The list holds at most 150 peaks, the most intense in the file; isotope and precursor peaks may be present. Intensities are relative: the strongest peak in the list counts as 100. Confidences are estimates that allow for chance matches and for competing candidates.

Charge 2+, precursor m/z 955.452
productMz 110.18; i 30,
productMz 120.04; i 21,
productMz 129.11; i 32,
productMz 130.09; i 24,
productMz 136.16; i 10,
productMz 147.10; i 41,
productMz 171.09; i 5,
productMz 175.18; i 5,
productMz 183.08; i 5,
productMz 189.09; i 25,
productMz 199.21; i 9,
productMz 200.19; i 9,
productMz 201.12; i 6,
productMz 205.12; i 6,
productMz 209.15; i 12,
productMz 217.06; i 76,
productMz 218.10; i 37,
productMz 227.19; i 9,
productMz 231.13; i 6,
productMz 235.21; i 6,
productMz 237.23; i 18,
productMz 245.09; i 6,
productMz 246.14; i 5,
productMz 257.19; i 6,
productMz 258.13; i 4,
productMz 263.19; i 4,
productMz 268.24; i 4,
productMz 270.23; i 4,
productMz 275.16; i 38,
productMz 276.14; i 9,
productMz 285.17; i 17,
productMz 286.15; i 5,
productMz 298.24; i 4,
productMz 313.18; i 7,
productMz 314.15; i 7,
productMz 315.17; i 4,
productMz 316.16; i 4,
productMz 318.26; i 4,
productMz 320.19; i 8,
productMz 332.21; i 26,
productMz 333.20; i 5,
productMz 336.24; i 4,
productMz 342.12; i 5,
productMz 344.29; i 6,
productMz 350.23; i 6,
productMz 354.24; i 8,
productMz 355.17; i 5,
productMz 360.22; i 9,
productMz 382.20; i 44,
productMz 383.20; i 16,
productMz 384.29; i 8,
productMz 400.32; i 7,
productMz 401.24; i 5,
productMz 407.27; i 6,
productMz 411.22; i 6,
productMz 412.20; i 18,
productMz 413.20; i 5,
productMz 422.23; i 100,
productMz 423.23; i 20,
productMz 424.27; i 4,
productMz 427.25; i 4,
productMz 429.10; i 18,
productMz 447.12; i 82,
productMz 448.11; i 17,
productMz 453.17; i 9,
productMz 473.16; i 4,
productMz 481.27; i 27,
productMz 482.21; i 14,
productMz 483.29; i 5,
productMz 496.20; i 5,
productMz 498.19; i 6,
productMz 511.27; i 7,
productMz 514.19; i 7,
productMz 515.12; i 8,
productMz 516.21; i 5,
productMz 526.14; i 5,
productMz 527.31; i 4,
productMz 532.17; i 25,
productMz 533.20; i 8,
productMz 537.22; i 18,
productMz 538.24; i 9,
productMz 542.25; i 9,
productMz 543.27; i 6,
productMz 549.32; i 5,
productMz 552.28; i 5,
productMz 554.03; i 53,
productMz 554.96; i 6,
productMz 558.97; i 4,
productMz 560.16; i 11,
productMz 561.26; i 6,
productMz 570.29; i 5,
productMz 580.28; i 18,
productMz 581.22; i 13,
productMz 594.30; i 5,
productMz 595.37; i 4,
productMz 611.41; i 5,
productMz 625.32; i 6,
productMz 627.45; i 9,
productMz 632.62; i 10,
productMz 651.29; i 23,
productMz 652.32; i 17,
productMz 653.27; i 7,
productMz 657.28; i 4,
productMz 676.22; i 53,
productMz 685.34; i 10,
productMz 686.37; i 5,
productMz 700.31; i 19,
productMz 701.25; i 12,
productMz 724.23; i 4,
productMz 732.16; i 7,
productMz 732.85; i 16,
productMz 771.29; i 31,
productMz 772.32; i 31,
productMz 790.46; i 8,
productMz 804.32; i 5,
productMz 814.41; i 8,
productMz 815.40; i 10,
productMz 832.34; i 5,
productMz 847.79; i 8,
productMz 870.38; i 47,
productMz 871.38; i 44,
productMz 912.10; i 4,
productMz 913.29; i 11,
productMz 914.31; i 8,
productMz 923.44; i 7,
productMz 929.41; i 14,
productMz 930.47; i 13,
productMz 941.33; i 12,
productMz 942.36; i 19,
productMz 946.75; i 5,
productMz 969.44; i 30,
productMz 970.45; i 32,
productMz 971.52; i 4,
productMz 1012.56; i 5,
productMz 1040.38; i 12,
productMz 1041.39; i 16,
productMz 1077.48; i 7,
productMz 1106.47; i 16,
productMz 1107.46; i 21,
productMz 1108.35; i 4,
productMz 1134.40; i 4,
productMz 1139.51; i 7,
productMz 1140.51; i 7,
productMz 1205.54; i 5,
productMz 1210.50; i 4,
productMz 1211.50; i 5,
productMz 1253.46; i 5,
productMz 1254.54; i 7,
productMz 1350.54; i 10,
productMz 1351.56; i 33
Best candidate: SEDDLPFHVVAYDFGAK - 99%
Mods: none; Share of listed intensity explained: 47%; Bonds covered: 14 of 16; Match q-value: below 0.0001; Order not shown by the fragments: S1-E2, G15-A16
What each peak is: 110.18 H immonium; 120.04 F immonium; 129.11 y1-H2O+; 136.16 Y immonium; 147.10 y1+; 189.09 a2+; 200.19 y2-H2O+; 217.06 b2+; 257.19 y3-H2O+; 275.16 y3+; 314.15 b3-H2O+; 332.21 b3+; 422.23 y4+; 423.23 y4+ isotope; 429.10 b4-H2O+; 447.12 b4+; 448.11 b4+ isotope; 532.17 a5+; 537.22 y5+; 542.25 b5-H2O+; 554.03 y10++; 560.16 b5+; 627.45 y11++; 657.28 b6+; 676.22 y12++; 700.31 y6+; 771.29 y7+; 804.32 b7+; 870.38 y8+; 923.44 b8-H2O+; 941.33 b8+; 969.44 y9+; 1040.38 b9+; 1106.47 y10+; 1139.51 b10+; 1210.50 b11+; 1350.54 y12+

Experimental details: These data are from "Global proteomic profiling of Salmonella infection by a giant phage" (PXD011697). The analysed material came from Salmonella phage SPN3US. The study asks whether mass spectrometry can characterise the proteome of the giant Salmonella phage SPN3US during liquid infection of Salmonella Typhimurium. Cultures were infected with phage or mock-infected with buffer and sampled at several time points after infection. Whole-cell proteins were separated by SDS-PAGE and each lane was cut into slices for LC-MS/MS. Enzymatic digestion was performed using trypsin. Data acquired on Orbitrap Fusion Lumos. Fragments were measured at unit resolution, so match them within 0.5 m/z.